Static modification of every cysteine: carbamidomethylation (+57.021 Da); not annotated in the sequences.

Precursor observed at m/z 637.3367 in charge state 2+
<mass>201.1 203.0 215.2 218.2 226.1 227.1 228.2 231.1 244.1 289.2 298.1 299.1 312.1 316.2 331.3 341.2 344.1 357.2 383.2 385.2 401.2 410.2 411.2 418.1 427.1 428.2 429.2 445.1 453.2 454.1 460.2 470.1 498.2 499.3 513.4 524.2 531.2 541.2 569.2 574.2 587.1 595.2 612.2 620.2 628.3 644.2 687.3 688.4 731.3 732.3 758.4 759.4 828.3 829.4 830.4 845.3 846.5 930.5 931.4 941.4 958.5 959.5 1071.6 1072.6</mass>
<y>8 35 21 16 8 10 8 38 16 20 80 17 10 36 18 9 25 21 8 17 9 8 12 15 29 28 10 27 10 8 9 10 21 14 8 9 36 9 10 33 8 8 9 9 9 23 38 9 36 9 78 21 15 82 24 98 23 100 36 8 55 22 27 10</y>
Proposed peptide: DDITAAINELAK, 99%
Elemental formula: C54H92N14O21; Calculated mass: 1272.6561 Da; Explained intensity: 48%; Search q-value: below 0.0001; From protein: Spore germination protein GerM (gerM, P39072); Organism: Bacillus subtilis; Stretches of unproven order: A11-K12
What each peak is: 218.2 -> y2 | 331.3 -> y3 | 460.2 -> y4 | 574.2 -> y5 | 687.3 -> y6 | 758.4 -> y7 | 829.4 -> y8 | 930.5 -> y9 | 231.1 -> b2 | 344.1 -> b3 | 445.1 -> b4 | 587.1 -> b6 | 513.4 -> y10-H2O²⁺ | 427.1 -> b4-H2O | 498.2 -> b5-H2O | 569.2 -> b6-H2O | 203.0 -> a2 | 316.2 -> a3 | 628.3 -> prec-H2O²⁺ | 688.4 -> y6 iso1 | 759.4 -> y7 iso1 | 830.4 -> y8 iso1 | 931.4 -> y9 iso1

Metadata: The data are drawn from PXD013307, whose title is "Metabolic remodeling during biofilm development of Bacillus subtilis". The sample analysed here came from Bacillus subtilis subsp. subtilis NCIB 3610 = ATCC 6051 = DSM 10. The sample: strain: NCIB 3610; material: pellicle biofilm cells; time: 32 h. Enzymatic digestion was performed using trypsin. Peptides were fragmented with HCD. MS2 resolution: low (0.5 m/z tolerance).